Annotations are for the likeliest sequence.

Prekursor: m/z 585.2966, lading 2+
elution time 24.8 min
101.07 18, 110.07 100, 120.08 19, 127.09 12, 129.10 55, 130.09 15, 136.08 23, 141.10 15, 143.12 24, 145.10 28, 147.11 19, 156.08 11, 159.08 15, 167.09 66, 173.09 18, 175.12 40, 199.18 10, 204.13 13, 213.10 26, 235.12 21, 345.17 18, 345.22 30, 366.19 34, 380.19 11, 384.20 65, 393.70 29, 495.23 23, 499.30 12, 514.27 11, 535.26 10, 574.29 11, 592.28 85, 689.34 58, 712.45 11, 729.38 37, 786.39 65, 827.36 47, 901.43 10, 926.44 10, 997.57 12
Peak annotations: y1 +H(+57.02) 213.10, y4 +PNA 495.23, y5 +P 592.28, y6 +P 689.34, y6^2+ 345.17, y7 +P 786.39, y7^2+ 393.70, b3 +FVH 384.20, b3-H2O 366.19, int HP 235.12, int PPNA 380.19, imm H 110.07, imm F 120.08
Best hit: FVHPPPPNAH(+57.02)
Estimated probability: 75%
Observed mass: 1168.579 Da

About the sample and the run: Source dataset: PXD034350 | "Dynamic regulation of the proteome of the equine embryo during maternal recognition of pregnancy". The analysed material came from Equus caballus. Embryo samples concentrated on 10K Amicon filters, short SDS-PAGE, in-gel reduction, alkylation, LysC and trypsin digestion; nano-LC on a 50 cm C18 EasySpray column coupled to a Q Exactive HF-X, data-dependent acquisition, MaxQuant analysis. Recorded for this sample: material: embryo (conceptus). The proteins had been digested by trypsin. The spectra were recorded with HCD fragmentation.